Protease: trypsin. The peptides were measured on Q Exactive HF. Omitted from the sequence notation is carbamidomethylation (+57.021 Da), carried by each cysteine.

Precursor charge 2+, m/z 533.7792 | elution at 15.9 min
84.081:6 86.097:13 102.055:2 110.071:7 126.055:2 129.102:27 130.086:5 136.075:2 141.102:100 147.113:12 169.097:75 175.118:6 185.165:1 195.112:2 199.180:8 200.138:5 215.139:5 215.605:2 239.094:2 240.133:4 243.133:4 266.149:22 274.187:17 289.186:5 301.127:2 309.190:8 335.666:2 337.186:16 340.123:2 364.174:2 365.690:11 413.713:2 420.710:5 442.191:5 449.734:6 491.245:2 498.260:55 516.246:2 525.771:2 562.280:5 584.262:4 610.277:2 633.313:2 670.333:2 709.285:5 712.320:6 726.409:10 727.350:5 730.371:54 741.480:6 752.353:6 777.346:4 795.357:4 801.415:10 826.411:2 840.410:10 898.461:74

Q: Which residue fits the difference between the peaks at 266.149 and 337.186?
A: The spacing comes out at 71.037. That corresponds to alanine (A), residue mass 71.037.

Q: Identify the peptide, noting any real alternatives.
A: APPAPAASDAAK
Certainty: 99%
Next best: none found

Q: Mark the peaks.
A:
* 147.11 = y1
* 289.19 = y3
* 491.25 = y5
* 562.28 = y6
* 633.31 = y7
* 730.37 = y8
* 365.69 = y8^2+
* 801.42 = y9
* 898.46 = y10
* 449.73 = y10^2+
* 498.26 = y11^2+
* 169.10 = b2
* 266.15 = b3
* 337.19 = b4
* 129.10 = y1-18
* 130.09 = y1-17
* 200.14 = y2-18
* 141.10 = a2
* 309.19 = a4
* 195.11 = PP internal
* 240.13 = APA internal
* 442.19 = PAASD internal
* 84.08 = Imm-K-17

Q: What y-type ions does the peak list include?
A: y1, y3, y5, y6, y7, y8, y9, y10 and y11.

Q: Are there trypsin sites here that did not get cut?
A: None.

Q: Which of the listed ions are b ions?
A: b2, b3 and b4.